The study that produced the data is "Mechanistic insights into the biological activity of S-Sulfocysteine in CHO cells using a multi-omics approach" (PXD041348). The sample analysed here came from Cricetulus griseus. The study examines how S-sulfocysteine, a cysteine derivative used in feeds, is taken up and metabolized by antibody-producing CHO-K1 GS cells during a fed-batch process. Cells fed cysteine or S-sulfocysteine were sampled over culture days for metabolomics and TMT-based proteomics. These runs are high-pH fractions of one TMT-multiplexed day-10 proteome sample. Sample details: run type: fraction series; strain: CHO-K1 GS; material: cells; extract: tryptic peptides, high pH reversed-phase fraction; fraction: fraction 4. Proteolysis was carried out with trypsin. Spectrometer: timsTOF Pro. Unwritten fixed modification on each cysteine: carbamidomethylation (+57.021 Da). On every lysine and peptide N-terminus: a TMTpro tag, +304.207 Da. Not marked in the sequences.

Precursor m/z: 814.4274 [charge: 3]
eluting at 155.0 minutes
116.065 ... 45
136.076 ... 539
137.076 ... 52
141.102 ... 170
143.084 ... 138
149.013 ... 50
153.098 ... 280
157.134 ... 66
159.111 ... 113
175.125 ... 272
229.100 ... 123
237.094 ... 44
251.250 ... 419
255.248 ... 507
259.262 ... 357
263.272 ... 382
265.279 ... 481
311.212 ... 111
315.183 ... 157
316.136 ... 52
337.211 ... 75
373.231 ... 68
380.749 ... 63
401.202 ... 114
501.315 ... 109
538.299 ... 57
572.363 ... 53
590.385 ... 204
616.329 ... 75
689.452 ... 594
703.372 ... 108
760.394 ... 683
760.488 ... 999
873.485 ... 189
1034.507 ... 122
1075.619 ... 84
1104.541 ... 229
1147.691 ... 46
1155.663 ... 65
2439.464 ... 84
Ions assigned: 501.315 = y5 | 703.372 = y7 +SD | 760.394 = y8 +G | 873.485 = y9 +L | 1104.541 = y11 +AC | 590.385 = b3 +LAT | 689.452 = b4 +V | 760.488 = b5 +A | 1075.619 = b8 +PMS | 572.363 = b3-H2O | 229.100 = int. PM | 136.076 = imm Y
Call: LATVAPMSVYACLGSDAAAIR, 0.99
Modifications: only the fixed ones
Calculated mass: 2440.2779 Da
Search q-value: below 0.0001